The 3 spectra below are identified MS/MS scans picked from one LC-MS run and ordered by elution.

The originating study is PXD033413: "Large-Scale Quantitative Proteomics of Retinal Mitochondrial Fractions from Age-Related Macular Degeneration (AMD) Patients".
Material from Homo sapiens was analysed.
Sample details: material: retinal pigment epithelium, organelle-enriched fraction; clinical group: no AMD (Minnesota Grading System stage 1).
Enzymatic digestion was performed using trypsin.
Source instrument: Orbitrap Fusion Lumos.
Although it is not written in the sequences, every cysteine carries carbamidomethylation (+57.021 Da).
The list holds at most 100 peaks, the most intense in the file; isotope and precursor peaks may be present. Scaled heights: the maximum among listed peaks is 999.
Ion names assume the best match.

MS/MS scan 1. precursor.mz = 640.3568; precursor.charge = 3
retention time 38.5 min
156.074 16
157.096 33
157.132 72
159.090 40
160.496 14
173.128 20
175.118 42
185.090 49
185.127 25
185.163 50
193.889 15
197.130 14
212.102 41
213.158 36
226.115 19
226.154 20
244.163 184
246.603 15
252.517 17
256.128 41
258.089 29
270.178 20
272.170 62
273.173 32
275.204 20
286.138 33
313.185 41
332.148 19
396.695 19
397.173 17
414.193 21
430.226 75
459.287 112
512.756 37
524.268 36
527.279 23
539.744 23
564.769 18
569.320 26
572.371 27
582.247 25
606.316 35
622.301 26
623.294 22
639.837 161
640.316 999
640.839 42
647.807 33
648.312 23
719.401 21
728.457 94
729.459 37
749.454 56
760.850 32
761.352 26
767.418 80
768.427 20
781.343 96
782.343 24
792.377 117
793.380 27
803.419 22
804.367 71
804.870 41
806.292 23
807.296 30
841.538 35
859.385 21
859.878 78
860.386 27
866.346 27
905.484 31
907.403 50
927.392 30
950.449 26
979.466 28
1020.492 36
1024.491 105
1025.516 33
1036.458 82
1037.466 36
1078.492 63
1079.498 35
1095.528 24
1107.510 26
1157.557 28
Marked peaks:
y2 +KK: 275.204
y4 +PS: 459.287
y5 +I: 572.371
y7 +GV: 728.457
y8 +I: 841.538
y15^2: 803.419
b2 +LV: 213.158
b9: 950.449
b10 +Q: 1078.492
a2: 185.163
y7 isotope: 729.459
b10 isotope: 1079.498
Peptide call: LVTPHGESEQIGVIPSKK
Probability correct: 90%

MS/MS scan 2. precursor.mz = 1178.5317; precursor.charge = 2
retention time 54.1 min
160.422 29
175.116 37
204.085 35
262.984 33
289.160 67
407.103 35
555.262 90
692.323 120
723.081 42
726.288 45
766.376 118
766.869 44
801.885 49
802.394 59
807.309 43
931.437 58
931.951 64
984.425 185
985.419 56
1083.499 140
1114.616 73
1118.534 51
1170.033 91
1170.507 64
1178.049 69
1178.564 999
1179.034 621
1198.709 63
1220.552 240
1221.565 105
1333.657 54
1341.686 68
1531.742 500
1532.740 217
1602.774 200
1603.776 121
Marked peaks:
y1 +R: 175.116
y2 +N: 289.160
y4 +HE: 555.262
y5 +H: 692.323
y7 +YE: 984.425
y8 +V: 1083.499
y9 +H: 1220.552
y10 +I: 1333.657
y12 +PT: 1531.742
y12^2: 766.376
y13 +A: 1602.774
y13^2: 801.885
y15^2 +CV: 931.437
b7-18: 807.309
prec-17^2: 1170.033
internal MDC: 407.103
y13^2 isotope: 802.394
y9 isotope: 1221.565
y12 isotope: 1532.740
y13 isotope: 1603.776
Peptide call: FTMDCVAPTIHVYEHHENR
Probability correct: 99%

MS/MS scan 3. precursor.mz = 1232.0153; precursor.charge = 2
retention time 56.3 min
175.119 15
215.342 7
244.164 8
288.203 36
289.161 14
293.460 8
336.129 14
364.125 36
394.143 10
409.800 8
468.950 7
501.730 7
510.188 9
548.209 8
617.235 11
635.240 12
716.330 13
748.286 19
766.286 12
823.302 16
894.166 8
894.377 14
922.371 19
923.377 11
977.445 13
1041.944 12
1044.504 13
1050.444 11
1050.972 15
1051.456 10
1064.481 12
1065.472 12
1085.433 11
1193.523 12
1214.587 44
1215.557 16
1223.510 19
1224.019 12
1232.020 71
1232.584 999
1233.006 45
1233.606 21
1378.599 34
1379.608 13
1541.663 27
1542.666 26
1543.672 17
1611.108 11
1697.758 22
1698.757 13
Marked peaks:
y1 +R: 175.119
y2 +N: 289.161
y7: 716.330
y10 +GGF: 977.445
y11 +S: 1064.481
y12 +E: 1193.523
y14 +GQ: 1378.599
y15 +Y: 1541.663
y17 +GV: 1697.758
y21^2: 1050.444
b3 +(pyro)-QDH: 364.125
b5 +PS: 548.209
b6 +S: 635.240
b7 +M: 766.286
b8 +G: 823.302
b9 +V: 922.371
b10 +Y: 1085.433
y21-17^2: 1041.944
b6-18: 617.235
a3: 336.129
a9: 894.377
prec-17^2: 1223.510
prec^2: 1232.020
b9 isotope: 923.377
prec-17^2 isotope: 1224.019
y14 isotope: 1379.608
y15 isotope: 1542.666
y15 2nd isotope: 1543.672
y17 isotope: 1698.757
Peptide call: (pyro)-QDHPSSMGVYGQESGGFSGPGENR
Probability correct: 99%